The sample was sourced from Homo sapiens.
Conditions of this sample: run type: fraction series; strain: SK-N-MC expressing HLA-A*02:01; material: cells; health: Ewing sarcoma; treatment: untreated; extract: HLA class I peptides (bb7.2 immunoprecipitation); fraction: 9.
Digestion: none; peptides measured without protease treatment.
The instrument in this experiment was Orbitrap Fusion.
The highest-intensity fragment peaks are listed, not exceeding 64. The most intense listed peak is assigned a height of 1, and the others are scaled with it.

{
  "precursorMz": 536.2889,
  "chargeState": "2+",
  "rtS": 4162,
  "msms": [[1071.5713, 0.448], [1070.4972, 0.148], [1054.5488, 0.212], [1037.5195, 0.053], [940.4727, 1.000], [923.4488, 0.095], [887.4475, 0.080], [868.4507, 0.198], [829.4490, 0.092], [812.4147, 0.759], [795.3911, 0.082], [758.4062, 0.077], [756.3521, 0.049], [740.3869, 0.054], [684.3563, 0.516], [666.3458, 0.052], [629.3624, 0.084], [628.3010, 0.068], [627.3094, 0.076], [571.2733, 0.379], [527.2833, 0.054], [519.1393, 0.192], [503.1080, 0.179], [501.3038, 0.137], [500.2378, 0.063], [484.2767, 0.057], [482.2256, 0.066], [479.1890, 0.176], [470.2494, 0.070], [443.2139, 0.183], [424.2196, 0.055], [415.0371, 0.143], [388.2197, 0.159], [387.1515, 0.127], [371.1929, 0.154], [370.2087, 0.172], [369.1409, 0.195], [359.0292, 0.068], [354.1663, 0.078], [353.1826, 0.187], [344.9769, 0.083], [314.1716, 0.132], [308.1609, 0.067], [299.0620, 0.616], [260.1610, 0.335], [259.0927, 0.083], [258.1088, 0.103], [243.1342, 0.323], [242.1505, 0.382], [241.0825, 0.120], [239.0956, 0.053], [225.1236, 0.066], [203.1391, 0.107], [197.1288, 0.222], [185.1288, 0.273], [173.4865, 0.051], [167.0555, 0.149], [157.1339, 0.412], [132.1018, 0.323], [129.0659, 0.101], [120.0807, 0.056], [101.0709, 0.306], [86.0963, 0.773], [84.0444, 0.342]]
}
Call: ALEEQLQQI
Confidence: 0.99
Modified residues: none
Molecular formula: C46H78N12O17
Calculated mass: 1070.5608 Da
Explained intensity: 70%
Protein: Keratin, type I cytoskeletal 10 (KRT10, P13645)
Position in protein: 413-421
Protein's organism: Homo sapiens
Order taken from the database: A1-L2
Fragment assignments: y1 at 132.1018 | y2 at 260.1610 | y3 at 388.2197 | y4 at 501.3038 | y5 at 629.3624 | y6 at 758.4062 | y7 at 887.4475 | b2 at 185.1288 | b3 at 314.1716 | b4 at 443.2139 | b5 at 571.2733 | b6 at 684.3563 | b7 at 812.4147 | b8 at 940.4727 | y2-H2O at 242.1505 | y2-NH3 at 243.1342 | y3-H2O at 370.2087 | y3-NH3 at 371.1929 | y4-NH3 at 484.2767 | b6-H2O at 666.3458 | b7-NH3 at 795.3911 | b8-NH3 at 923.4488 | a2 at 157.1339 | prec-H2O 2+ at 527.2833 | prec at 1071.5713 | int. EE-H2O at 241.0825 | int. EQ at 258.1088 | int. EE at 259.0927 | int. EEQ-H2O at 369.1409 | int. EEQ at 387.1515 | int. LEEQ at 500.2378 | immonium E-H2O at 84.0444 | immonium L/I at 86.0963 | immonium Q at 101.0709